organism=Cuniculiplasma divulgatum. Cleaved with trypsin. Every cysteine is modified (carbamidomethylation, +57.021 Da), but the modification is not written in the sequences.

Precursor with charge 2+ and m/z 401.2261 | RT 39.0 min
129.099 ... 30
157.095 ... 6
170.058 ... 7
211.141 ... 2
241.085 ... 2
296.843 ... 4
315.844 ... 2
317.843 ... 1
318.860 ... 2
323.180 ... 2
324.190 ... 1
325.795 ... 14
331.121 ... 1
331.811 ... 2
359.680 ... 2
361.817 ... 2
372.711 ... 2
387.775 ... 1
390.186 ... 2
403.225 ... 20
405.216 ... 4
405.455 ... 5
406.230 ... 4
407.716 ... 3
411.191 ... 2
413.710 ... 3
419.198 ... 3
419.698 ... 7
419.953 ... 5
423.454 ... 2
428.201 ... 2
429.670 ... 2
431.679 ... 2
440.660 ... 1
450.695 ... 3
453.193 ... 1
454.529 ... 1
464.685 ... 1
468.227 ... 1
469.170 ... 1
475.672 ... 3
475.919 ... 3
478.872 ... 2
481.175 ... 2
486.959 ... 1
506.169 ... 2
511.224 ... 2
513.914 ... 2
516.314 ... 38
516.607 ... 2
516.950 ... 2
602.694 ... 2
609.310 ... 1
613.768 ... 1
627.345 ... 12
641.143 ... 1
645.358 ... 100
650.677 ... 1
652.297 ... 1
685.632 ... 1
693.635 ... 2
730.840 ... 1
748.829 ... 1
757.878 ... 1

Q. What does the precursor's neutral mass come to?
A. That works out to 800.438 Da: (m/z − 1.00728) × 2.

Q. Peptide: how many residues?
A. Residue count: 7.

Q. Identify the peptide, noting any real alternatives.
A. GVELVER
ID confidence: very likely

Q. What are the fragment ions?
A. [(129.10, "a2+"), (157.10, "b2+"), (323.18, "y5++"), (372.71, "y6++"), (403.23, "y3+"), (516.31, "y4+"), (609.31, "b6-H2O+"), (627.35, "b6+"), (645.36, "y5+")]